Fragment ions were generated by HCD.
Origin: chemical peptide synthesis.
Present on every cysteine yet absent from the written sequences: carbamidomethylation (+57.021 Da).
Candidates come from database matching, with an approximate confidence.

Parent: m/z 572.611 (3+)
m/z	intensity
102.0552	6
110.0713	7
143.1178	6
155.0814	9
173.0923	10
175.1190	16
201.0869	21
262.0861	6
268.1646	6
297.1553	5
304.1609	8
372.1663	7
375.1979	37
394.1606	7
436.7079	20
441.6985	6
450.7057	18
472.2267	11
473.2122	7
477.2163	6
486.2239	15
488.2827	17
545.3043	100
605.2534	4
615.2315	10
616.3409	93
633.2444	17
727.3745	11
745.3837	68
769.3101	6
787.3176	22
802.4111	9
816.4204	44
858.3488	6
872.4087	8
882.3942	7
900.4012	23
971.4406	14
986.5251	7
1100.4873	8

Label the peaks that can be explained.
[(102.0552, "imm. E"), (110.0713, "imm. H"), (155.0814, "internal PG"), (173.0923, "internal AE-28"), (175.1190, "y1"), (201.0869, "internal AE"), (262.0861, "internal TC"), (268.1646, "internal PGL"), (304.1609, "y2"), (372.1663, "b3"), (375.1979, "y3"), (394.1606, "b7(2+)"), (441.6985, "b8-18(2+)"), (450.7057, "b8(2+)"), (473.2122, "b4"), (477.2163, "b9-18(2+)"), (486.2239, "b9(2+)"), (488.2827, "y4"), (545.3043, "y5"), (605.2534, "a5"), (615.2315, "b5-18"), (616.3409, "y6"), (633.2444, "b5"), (727.3745, "y7-18"), (745.3837, "y7"), (769.3101, "b7-18"), (787.3176, "b7"), (816.4204, "y8"), (872.4087, "a8"), (882.3942, "b8-18"), (900.4012, "b8"), (971.4406, "b9"), (986.5251, "y10"), (1100.4873, "b10")]

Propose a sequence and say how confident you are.
SFHTCPGLAEAGLAER
Reliability: very strong

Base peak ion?
The peak at m/z 545.3043 comes from y5, that is, the last 5 residues (GLAER), charge 1+.

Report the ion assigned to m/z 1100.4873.
The identity of the m/z 1100.4873 peak is b10: the first 10 residues (SFHTCPGLAE), charge 1+.